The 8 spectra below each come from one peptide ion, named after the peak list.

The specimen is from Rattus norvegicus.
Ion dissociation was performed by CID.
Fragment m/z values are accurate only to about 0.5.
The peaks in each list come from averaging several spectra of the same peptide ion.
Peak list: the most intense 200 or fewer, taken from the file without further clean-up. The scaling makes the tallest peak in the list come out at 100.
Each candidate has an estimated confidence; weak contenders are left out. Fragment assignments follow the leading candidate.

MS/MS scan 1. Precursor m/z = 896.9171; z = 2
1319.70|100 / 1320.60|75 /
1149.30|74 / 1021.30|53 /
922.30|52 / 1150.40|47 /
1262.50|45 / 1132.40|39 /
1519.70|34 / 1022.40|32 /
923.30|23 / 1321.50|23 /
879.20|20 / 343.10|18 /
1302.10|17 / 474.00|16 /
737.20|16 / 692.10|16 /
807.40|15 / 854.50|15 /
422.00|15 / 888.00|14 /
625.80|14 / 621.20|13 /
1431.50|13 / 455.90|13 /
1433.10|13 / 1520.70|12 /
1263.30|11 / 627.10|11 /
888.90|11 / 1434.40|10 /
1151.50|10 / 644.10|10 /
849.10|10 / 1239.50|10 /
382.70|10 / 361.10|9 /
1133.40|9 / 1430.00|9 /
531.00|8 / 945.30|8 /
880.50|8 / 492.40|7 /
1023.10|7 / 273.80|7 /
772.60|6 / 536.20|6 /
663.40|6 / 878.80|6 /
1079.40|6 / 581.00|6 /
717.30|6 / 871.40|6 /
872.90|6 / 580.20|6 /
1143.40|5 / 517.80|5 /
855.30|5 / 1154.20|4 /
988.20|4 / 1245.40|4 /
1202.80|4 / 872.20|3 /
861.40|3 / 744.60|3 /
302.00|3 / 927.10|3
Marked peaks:
492.40  y4
621.20  y5
692.10  y6
807.40  y7
922.30  y8
1021.30  y9
1149.30  y10
1262.50  y11
1319.70  y12
1519.70  y14
361.10  b3
474.00  b4
531.00  b5
644.10  b6
871.40  b8
1132.40  y10-17
1245.40  y11-17
343.10  b3-18
854.50  b8-17
888.00  precursor-18^2
923.30  y8+i
1022.40  y9+i
1133.40  y10-17+i
1150.40  y10+i
1263.30  y11+i
1320.60  y12+i
1520.70  y14+i
Proposed peptides:
* C[+57.0215]LSIGIQVDDAEESEK: 99%

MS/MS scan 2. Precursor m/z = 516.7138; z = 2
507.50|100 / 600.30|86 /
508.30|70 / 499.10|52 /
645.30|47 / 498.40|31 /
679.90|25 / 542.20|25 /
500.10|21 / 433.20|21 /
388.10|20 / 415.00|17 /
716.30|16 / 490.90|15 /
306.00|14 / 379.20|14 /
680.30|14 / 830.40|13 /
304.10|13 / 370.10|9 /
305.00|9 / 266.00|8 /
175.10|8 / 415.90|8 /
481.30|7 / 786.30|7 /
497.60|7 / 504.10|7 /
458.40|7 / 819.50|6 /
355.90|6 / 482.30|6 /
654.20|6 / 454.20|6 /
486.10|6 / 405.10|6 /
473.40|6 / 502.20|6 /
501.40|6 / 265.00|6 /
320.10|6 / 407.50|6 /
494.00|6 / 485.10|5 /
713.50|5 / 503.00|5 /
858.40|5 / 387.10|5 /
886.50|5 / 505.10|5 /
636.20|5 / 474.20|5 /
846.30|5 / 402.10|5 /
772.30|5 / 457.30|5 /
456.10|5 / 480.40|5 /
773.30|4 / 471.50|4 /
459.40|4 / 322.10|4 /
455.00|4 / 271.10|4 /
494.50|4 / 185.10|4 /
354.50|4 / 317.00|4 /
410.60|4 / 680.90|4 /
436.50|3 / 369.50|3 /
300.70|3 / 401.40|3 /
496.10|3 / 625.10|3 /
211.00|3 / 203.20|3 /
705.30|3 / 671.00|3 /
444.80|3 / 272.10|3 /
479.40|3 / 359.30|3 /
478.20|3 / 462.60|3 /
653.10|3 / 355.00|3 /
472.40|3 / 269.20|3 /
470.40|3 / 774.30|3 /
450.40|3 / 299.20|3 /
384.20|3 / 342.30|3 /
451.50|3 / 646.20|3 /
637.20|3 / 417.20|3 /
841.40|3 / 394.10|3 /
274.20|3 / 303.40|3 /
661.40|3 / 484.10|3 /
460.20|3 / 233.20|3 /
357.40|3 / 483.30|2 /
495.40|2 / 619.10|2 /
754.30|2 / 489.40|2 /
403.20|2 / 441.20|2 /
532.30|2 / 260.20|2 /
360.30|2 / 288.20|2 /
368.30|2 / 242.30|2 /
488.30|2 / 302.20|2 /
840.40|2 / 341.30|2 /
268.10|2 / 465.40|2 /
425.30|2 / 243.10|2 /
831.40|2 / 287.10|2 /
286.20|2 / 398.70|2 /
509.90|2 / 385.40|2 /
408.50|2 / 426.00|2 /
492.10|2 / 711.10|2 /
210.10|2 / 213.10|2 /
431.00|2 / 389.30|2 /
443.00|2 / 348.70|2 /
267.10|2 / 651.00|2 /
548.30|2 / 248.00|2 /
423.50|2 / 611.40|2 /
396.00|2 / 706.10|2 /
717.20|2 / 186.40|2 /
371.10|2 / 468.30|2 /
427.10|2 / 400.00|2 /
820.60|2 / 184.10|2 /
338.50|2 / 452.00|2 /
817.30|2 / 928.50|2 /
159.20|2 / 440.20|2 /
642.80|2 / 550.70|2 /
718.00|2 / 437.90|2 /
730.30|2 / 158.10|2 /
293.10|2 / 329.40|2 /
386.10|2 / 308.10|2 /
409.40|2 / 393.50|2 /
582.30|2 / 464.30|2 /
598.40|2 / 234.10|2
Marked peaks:
322.10  y2
379.20  y3
542.20  y4
645.30  y5
716.30  y6
830.40  y7
388.10  b4
654.20  b6
304.10  y2-18
370.10  b4-18
636.20  b6-18
175.10  y1 or a2
507.50  precursor-18^2
389.30  b4+i
646.20  y5+i
717.20  y6+i
831.40  y7+i
Proposed peptides:
* DSNACYGFR: 99%

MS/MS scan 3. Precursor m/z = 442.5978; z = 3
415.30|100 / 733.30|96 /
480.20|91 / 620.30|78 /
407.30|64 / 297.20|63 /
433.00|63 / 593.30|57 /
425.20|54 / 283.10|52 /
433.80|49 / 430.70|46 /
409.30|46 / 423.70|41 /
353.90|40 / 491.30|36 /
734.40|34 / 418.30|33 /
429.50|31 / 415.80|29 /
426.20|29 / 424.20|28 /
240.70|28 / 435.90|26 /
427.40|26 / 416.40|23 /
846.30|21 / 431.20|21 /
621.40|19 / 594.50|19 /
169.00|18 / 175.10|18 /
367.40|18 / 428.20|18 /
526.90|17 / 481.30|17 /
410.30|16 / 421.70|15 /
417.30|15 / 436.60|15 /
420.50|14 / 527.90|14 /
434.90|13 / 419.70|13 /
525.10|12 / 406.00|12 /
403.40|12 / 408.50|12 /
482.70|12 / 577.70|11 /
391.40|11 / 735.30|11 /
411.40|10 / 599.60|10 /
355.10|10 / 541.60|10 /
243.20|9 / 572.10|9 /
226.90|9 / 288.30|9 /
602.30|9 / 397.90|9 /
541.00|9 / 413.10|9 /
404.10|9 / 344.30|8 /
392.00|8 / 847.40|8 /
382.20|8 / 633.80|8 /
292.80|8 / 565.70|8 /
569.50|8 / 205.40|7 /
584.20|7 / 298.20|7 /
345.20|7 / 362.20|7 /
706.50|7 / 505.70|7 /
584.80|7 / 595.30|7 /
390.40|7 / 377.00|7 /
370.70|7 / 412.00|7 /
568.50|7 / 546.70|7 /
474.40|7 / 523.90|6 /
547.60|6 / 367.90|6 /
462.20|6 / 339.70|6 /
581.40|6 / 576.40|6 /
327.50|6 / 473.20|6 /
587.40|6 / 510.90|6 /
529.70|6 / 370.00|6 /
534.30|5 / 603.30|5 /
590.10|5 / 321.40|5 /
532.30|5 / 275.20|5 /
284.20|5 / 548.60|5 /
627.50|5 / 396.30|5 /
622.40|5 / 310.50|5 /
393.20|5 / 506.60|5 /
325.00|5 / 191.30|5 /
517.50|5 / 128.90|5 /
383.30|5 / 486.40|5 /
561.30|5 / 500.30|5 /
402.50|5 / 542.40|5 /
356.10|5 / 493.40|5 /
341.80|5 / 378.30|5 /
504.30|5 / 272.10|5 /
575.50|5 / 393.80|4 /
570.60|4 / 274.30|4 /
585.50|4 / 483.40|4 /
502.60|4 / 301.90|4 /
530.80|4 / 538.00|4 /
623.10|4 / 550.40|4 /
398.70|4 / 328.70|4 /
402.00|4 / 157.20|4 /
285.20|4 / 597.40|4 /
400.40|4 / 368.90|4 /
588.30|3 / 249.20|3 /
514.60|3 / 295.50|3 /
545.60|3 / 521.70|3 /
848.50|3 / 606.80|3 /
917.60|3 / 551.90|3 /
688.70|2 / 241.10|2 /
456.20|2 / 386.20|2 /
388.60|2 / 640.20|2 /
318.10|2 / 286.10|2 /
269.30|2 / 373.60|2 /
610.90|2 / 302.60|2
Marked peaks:
175.10  y1
620.30  y6
733.30  y7
367.40  y7^2
846.30  y8
423.70  y8^2
480.20  b5
593.30  b6
297.20  b6^2
706.50  b7
353.90  b7^2
288.30  b6-18^2
436.60  precursor-18^3
481.30  b5+i
621.40  y6+i
734.40  y7+i
847.40  y8+i
Proposed peptides:
* GLVLPLLGAETSR: 85%
* something else: 15%

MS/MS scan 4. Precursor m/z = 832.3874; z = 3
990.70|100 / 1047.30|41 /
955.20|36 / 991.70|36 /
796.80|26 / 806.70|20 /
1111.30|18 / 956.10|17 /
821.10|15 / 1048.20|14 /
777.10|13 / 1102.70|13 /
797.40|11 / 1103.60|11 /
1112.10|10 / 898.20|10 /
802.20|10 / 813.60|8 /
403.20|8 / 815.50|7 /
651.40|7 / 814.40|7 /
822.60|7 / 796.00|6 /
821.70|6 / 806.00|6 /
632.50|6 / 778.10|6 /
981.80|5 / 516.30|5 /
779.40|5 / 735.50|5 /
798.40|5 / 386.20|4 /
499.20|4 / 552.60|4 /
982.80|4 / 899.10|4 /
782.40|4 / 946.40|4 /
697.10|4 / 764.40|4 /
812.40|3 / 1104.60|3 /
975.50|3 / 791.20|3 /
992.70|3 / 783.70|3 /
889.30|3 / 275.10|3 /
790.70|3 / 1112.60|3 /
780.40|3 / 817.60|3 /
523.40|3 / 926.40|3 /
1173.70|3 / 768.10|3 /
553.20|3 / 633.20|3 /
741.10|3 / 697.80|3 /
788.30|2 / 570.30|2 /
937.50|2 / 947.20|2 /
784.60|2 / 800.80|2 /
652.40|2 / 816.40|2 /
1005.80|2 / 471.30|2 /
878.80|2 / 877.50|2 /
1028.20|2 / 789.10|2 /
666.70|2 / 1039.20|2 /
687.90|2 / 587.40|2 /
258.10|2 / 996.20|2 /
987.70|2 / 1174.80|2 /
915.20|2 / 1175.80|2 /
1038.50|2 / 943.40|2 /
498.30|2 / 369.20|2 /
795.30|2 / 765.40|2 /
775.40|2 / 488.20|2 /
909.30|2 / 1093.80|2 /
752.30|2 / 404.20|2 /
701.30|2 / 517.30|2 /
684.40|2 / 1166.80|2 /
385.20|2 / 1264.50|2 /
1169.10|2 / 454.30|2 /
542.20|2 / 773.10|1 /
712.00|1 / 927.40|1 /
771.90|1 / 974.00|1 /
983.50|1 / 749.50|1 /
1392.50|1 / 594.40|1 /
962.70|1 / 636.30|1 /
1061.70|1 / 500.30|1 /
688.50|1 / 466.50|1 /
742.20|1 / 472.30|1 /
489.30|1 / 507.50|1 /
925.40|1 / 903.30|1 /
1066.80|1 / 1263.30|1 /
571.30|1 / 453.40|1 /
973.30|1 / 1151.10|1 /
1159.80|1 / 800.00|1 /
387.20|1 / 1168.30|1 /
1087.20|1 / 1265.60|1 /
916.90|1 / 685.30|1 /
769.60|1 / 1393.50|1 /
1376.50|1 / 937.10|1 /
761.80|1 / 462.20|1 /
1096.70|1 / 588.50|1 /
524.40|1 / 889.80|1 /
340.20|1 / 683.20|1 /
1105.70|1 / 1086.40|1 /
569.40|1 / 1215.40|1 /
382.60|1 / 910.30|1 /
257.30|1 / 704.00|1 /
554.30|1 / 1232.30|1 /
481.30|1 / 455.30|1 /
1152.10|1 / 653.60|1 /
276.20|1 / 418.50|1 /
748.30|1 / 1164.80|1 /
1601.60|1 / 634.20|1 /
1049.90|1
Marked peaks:
651.40  y6
764.40  y7
632.50  y11^2
777.10  y13^2
898.20  y15^2
955.20  y16^2
990.70  y17^2
1047.30  y18^2
1111.30  y19^2
275.10  b2
403.20  b3
516.30  b4
386.20  b3-17
499.20  b4-17
570.30  b5-17
812.40  b7-18
926.40  b8-17
387.20  b3-17+i
404.20  b3+i
500.30  b4-17+i
517.30  b4+i
571.30  b5-17+i
652.40  y6+i
765.40  y7+i
927.40  b8-17+i
Proposed peptides:
* C[+57.0215]NQIANELC[+57.0215]EC[+57.0215]PELLGSGFRK: 99%

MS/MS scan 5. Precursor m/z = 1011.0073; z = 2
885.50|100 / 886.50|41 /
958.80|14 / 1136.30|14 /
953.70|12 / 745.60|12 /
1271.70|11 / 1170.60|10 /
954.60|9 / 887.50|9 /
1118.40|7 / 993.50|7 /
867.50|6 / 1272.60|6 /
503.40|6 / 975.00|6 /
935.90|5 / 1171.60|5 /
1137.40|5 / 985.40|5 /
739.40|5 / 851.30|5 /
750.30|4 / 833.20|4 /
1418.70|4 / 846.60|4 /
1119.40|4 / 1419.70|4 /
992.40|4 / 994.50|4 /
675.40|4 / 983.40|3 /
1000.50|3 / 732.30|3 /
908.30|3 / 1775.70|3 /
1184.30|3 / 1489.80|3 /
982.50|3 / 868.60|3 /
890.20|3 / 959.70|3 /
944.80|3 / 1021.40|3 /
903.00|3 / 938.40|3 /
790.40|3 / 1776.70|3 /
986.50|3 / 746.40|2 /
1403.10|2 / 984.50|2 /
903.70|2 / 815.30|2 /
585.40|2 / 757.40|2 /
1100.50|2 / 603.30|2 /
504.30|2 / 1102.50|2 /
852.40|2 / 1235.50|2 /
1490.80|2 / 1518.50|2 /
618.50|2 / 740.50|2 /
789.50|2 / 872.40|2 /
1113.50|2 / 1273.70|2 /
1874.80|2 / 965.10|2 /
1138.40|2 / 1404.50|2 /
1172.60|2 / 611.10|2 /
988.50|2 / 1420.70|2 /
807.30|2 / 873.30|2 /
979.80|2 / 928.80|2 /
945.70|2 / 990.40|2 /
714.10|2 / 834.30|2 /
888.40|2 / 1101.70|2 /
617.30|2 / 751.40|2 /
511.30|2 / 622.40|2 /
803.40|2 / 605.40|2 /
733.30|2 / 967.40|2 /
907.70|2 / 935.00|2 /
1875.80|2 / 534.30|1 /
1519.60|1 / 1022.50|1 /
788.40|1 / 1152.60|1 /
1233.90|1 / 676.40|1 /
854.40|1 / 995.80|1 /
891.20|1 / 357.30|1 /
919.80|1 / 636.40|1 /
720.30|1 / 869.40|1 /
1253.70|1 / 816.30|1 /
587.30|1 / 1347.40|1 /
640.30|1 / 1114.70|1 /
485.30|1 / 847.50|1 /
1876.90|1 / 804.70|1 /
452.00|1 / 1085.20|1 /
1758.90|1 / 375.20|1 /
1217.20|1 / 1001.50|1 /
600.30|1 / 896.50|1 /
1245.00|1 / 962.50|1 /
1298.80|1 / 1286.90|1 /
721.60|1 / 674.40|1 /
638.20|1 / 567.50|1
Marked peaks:
503.40  y4
675.40  y6
885.50  y8
1000.50  y9
1170.60  y11
1271.70  y12
1418.70  y13
1489.80  y14
745.60  y14^2
903.00  y17^2
953.70  y18^2
603.30  b6
750.30  b7
851.30  b8
908.30  b9
1021.40  b10
1136.30  b11
1775.70  b17
867.50  y8-18
982.50  y9-18
983.40  y9-17
732.30  b7-18
1118.40  b11-18
993.50  a10
676.40  y6+i
733.30  b7-18+i
751.40  b7+i
852.40  b8+i
868.60  y8-18+i
886.50  y8+i
984.50  y9-17+i
1001.50  y9+i
1022.50  b10+i
1119.40  b11-18+i
1137.40  b11+i
1171.60  y11+i
1272.60  y12+i
1419.70  y13+i
1490.80  y14+i
1776.70  b17+i
Proposed peptides:
* DTLSDAFTGLDPLGDKEVK: 99%

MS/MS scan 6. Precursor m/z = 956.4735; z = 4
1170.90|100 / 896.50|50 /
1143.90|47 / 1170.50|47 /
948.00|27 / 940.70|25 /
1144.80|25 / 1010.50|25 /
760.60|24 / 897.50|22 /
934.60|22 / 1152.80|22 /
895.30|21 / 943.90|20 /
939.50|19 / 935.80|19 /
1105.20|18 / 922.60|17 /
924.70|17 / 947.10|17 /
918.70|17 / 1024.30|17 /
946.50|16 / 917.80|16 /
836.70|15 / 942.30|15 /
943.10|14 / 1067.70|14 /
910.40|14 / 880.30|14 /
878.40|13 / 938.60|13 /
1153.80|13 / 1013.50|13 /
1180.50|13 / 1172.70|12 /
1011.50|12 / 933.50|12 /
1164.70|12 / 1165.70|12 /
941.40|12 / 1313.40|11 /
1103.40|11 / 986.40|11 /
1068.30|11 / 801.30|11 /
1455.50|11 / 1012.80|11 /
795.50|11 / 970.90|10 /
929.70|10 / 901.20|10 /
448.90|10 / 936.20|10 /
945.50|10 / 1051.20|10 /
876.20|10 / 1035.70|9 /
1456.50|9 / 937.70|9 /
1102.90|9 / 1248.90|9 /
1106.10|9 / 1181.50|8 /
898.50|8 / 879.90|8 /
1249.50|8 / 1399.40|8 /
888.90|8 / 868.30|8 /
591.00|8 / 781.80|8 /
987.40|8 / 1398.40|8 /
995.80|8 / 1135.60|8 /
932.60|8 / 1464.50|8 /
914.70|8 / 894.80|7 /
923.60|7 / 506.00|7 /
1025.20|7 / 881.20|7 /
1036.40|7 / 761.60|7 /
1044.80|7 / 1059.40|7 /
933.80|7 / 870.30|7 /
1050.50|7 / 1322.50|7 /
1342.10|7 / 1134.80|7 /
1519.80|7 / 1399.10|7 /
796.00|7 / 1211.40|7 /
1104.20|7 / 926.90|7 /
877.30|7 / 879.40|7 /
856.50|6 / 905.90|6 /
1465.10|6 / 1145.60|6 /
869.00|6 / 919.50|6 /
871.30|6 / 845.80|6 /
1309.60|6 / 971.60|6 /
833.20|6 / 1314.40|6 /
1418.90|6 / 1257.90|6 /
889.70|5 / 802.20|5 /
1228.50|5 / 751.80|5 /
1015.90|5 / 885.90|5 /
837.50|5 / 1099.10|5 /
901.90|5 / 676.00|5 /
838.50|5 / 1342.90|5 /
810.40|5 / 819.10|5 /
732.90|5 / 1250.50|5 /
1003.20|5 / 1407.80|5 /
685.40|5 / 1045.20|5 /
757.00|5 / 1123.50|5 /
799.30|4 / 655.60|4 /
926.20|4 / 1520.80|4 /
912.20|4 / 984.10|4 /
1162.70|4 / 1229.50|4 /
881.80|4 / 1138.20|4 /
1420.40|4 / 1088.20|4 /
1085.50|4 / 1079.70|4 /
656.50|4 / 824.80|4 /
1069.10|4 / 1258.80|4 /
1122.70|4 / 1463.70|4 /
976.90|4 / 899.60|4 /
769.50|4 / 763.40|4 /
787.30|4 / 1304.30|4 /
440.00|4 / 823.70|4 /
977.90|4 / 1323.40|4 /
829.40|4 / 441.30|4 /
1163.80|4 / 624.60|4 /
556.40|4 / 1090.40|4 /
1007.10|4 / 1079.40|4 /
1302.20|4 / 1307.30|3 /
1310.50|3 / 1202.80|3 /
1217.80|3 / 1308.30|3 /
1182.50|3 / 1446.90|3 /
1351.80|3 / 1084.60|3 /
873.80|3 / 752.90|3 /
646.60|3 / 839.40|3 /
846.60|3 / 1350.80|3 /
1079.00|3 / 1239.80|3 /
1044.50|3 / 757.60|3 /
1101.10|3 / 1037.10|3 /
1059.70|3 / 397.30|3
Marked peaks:
441.30  y3
799.30  y6
896.50  y7
448.90  y7^2
1010.50  y8
1123.50  y9
1180.50  y10
1309.60  y11
1519.80  y13
760.60  y13^2
1024.30  y18^2
1067.70  y19^2
1103.40  y20^2
1170.50  y31^3
1084.60  b10
937.70  b17^2
1152.80  b21^2
878.40  y7-18
1035.70  b19-18^2
1143.90  b21-18^2
1313.40  b24-18^2
897.50  y7+i
1011.50  y8+i
1181.50  y10+i
1310.50  y11+i
1520.80  y13+i
Proposed peptides:
* EGKPVYISLPHFLHASPDVSEPIEGLNPNEDEHR: 99%

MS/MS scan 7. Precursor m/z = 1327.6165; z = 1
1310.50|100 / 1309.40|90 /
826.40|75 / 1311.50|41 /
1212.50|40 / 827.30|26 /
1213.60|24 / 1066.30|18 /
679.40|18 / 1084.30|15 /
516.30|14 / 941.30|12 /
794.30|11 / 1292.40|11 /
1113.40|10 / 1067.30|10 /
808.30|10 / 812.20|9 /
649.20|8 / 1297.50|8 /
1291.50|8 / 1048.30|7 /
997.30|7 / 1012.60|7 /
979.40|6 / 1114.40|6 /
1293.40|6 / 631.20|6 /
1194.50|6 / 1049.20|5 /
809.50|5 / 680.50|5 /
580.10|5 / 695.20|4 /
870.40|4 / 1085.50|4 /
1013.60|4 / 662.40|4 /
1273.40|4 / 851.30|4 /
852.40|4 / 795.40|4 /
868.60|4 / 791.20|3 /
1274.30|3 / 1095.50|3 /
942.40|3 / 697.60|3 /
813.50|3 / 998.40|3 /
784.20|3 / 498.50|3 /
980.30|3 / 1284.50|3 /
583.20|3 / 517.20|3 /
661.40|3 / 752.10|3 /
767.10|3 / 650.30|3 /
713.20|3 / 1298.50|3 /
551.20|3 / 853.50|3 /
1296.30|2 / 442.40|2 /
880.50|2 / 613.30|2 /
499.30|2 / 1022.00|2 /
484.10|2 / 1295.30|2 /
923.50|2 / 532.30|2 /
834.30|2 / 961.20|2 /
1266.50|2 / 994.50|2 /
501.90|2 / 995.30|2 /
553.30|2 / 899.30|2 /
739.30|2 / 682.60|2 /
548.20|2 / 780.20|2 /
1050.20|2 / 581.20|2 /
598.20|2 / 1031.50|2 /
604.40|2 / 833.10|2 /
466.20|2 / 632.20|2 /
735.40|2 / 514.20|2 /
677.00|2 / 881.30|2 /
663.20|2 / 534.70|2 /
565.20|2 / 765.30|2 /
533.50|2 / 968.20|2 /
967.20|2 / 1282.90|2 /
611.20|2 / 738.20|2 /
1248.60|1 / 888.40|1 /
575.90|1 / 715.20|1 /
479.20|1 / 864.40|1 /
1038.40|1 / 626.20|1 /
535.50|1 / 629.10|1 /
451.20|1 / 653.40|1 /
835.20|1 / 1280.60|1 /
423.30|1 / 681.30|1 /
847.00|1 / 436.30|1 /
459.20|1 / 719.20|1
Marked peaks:
516.30  y5
679.40  y6
826.40  y7
941.30  y8
1113.40  y10
1212.50  y11
812.20  b7
1084.30  b10
808.30  y7-18
794.30  b7-18
1066.30  b10-18
1309.40  precursor-18
1310.50  precursor-17
517.20  y5+i
680.50  y6+i
795.40  b7-18+i
827.30  y7+i
942.40  y8+i
1067.30  b10-18+i
1085.50  b10+i
1114.40  y10+i
1213.60  y11+i
Proposed peptides:
* DVTADFYGQSPK: 99%

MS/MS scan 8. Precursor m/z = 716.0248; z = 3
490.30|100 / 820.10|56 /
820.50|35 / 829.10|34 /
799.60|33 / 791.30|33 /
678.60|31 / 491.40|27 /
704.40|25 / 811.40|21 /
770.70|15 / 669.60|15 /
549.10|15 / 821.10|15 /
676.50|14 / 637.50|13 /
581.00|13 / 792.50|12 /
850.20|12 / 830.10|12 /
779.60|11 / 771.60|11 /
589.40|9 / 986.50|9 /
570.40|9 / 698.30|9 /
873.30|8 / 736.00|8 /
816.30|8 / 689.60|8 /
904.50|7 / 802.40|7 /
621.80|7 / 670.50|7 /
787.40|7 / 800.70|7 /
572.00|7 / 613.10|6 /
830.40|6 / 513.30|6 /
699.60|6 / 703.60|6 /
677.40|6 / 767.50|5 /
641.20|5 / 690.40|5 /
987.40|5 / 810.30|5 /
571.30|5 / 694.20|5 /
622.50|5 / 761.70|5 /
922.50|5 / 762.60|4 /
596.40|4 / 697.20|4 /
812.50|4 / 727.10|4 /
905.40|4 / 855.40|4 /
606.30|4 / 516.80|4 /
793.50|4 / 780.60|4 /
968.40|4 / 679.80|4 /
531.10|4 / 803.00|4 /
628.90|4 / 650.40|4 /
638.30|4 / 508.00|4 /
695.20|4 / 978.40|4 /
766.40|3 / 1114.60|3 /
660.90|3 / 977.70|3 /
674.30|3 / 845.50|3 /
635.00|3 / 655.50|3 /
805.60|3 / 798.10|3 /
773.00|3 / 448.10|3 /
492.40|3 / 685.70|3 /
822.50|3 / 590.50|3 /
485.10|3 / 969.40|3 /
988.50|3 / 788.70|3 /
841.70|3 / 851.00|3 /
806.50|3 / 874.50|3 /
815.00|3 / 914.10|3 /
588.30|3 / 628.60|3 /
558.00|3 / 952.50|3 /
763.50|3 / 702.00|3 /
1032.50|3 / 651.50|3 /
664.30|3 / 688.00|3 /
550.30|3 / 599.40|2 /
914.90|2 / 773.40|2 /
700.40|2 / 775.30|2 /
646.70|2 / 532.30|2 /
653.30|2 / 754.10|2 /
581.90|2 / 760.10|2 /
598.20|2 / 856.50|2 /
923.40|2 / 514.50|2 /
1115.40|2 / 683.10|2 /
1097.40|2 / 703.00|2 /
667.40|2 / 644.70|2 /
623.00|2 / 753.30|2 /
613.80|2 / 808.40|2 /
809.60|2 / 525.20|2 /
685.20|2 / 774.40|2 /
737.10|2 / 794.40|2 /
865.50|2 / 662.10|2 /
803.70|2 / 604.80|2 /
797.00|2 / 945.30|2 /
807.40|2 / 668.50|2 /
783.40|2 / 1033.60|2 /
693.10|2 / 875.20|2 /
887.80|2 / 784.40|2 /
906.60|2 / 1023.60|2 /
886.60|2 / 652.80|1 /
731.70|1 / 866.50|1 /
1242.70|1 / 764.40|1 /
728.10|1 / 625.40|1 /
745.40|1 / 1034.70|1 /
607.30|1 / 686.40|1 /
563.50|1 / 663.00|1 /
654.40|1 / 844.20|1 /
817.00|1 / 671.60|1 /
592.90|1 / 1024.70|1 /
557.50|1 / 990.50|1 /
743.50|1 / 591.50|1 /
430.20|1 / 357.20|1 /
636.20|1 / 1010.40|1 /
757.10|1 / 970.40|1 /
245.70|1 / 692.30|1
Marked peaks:
490.30  y4
589.40  y5
676.50  y6
791.30  y7
1032.50  y9
581.00  y10^2
637.50  y11^2
799.60  y15^2
850.20  y16^2
448.10  b4
606.30  b6
873.30  b9
1114.60  b11
678.60  b13^2
779.60  b15^2
829.10  b16^2
669.60  b13-18^2
820.10  b16-18^2
549.10  b5 or b11-18^2
770.70  b15-18^2 or y14^2
986.50  b10 or b19^2
491.40  y4+i
590.50  y5+i
607.30  b6+i
677.40  y6+i
1033.60  y9+i
1115.40  b11+i
Proposed peptides:
* GDM[+15.9949]QTGPGLLQQLDSVPAFR: 99%